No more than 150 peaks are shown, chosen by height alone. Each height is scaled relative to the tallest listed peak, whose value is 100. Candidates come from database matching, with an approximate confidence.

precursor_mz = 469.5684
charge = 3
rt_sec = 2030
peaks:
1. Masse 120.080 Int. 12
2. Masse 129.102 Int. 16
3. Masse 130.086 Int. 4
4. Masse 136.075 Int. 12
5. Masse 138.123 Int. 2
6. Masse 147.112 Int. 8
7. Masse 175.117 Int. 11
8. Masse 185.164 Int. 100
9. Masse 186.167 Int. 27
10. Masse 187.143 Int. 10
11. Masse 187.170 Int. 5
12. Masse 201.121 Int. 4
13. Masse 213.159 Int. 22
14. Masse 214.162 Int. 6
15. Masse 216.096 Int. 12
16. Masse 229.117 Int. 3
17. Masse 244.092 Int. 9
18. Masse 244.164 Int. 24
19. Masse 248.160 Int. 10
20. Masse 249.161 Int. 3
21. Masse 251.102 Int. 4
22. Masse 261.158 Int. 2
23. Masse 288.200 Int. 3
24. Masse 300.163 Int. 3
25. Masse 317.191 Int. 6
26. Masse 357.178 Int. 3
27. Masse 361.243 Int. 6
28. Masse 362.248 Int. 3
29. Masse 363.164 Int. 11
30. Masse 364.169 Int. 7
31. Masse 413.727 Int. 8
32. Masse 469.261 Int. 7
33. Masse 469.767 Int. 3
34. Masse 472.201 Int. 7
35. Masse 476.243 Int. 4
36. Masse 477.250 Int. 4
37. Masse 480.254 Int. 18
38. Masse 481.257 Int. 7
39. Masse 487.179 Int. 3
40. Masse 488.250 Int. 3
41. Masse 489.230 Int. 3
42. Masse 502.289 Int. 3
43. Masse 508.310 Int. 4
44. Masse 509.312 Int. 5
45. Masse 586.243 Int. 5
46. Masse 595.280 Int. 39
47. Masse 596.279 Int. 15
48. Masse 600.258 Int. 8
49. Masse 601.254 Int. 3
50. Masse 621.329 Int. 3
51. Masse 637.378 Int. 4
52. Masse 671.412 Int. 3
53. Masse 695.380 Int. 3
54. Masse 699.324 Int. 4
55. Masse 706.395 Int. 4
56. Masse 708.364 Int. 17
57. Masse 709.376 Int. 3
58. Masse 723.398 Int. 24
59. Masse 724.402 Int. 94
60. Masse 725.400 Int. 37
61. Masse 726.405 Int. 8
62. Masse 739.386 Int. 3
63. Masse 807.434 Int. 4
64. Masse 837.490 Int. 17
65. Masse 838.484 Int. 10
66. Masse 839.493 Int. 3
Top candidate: IDQDQVIDYAAR
Assignment confidence: confident
Mods: none
Intensity explained: 22%
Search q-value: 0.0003
Protein: Probable methionine synthase (metr-1, Q09582)
Protein's organism: Caenorhabditis elegans
What each peak is: 136.075 is imm Y | 175.117 is y1 | 201.121 is a2 | 229.117 is b2 | 300.163 is y3-NH3 | 317.191 is y3 | 357.178 is b3 | 472.201 is b4 | 480.254 is y4 | 481.257 is y4 13C | 487.179 is int. DQDQ | 595.280 is y5 | 596.279 is y5 13C | 600.258 is b5 | 699.324 is b6 | 708.364 is y6 | 807.434 is y7

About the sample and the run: This one is from Caenorhabditis elegans. Experimental condition: material: embryos; treatment: heat stress (26 °C); extract: GFP-Trap immunoprecipitation. Protein cleavage by trypsin. How were the spectra acquired? On Orbitrap Exploris 480, using HCD.